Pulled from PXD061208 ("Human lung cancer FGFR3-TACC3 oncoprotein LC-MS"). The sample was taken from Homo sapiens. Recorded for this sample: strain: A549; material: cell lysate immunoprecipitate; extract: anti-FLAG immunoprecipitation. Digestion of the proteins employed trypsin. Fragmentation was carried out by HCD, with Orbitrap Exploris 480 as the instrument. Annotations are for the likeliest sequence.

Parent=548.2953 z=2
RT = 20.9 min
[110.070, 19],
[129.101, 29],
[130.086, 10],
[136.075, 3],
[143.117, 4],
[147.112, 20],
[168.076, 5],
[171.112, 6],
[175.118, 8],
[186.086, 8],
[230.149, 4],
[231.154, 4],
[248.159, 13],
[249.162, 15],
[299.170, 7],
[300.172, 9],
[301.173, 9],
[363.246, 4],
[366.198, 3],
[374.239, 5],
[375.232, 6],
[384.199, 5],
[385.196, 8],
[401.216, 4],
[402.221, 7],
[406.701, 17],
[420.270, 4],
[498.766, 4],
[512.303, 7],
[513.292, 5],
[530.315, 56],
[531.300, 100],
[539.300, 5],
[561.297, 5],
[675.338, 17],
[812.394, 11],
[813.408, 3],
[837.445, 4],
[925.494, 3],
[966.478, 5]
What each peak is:
mz,ion
175.118,y1 +R
375.232,y3 +LS
561.297,y5 +AD
675.338,y6 +N
812.394,y7 +H
406.701,y7^2
498.766,y9^2 +AI
171.112,b2 +VA
143.117,a2
110.070,immonium H
Putative peptide: VAIHNADLSR (99%)
Calculated mass: 1094.5833 Da | Mass error: -6.6 ppm | Bond coverage: 7 of 9 | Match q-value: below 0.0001 | Taxon: Homo sapiens | Measured neutral mass: 1094.576 Da | Residues whose order the peaks leave open: A6-D7, L8-S9